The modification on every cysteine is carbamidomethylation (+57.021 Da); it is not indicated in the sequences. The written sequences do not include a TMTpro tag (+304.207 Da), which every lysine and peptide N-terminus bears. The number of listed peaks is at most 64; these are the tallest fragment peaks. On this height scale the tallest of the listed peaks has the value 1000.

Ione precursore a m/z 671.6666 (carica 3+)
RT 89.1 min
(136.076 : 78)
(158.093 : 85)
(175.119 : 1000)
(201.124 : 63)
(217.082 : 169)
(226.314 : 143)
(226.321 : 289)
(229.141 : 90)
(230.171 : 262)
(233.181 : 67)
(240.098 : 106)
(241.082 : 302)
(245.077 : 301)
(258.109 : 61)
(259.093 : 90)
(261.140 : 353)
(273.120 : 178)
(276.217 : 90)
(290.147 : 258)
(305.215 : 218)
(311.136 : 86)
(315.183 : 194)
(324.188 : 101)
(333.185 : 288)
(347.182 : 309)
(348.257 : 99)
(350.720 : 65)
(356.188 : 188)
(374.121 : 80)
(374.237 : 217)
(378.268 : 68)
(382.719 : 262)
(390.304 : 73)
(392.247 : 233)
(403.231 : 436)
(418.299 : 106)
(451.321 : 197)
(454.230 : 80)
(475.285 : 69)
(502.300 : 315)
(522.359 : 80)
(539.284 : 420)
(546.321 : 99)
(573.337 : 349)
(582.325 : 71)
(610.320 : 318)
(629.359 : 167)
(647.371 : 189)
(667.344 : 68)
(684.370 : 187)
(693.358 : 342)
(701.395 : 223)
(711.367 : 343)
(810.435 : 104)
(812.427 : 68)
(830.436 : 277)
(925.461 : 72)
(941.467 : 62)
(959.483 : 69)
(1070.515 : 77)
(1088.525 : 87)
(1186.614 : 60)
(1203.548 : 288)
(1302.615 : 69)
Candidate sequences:
#1 SM(ox)ATVDEEEQAVLDR (very strong, 99%)
Modifications: oxidation on M2; Error: +4.3 ppm; Cleavages seen: 14 of 14; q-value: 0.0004; Stretches of unproven order: none
Annotation:
158.093	y1-17
175.119	y1
201.124	internal TV
217.082	internal DE-28
240.098	internal EQ-18
241.082	internal EE-18
245.077	internal DE
258.109	internal EQ
259.093	internal EE
273.120	y2-17
290.147	y2
305.215	whole tag
374.121	internal DEE
392.247	b1
403.231	y3
475.285	b2-64
502.300	y4
539.284	b2
546.321	b3-64
573.337	y5
582.325	a3
610.320	b3
647.371	b4-64
684.370	y6-17
693.358	b4-18
701.395	y6
711.367	b4
810.435	b5
812.427	y7-18
830.436	y7
925.461	b6
941.467	y8-18
959.483	y8
1070.515	y9-18
1088.525	y9
1203.548	y10
1302.615	y11

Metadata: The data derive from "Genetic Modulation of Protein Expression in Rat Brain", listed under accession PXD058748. Source organism: Rattus norvegicus. Conditions of this sample: material: whole brain. Digestion enzyme: trypsin. Instrument and fragmentation method: Orbitrap Fusion, HCD.